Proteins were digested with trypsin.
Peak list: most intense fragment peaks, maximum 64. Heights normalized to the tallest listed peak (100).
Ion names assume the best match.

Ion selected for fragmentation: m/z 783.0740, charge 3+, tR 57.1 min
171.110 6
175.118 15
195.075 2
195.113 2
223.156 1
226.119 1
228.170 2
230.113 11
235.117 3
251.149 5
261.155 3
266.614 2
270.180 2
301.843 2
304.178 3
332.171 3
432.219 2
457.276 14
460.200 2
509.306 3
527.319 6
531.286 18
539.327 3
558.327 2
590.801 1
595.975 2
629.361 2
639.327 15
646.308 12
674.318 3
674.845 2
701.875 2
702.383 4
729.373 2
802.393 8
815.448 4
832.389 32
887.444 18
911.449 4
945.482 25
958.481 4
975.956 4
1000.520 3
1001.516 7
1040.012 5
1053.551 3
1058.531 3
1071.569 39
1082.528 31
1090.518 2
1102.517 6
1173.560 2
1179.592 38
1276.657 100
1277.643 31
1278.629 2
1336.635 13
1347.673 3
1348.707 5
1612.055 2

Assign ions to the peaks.
175.118 y1, 432.219 y4, 531.286 y5, 646.308 y6, 832.389 y7, 945.482 y8, 1082.528 y9, 1179.592 y10, 1276.657 y11, 1347.673 y12, 171.110 b2, 270.180 b3, 527.319 b5, 729.373 b7, 887.444 b9, 1000.520 b10, 1071.569 b11, 701.875 b14++, 958.481 b18++, 509.306 b5-H2O, 1053.551 b11-H2O, 195.113 internal PP, 223.156 internal HL-CO, 228.170 internal VK, 235.117 internal PH, 251.149 internal HL, 332.171 internal PPH, 460.200 internal KESD

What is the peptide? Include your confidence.
IGVKESDTGLAPPHLWDVAADR - 99%

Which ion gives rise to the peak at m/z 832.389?
m/z 832.389 = y7; the last 7 residues (WDVAADR), charge 1+.

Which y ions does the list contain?
y1, y4, y5, y6, y7, y8, y9, y10, y11 and y12.

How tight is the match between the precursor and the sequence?
The m/z calculates to 783.0729, so the error is +1.4 ppm.

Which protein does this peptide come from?
26S proteasome regulatory subunit 7 homolog (SMACR_00604, A0A8S8ZNW1), residues 67 to 88.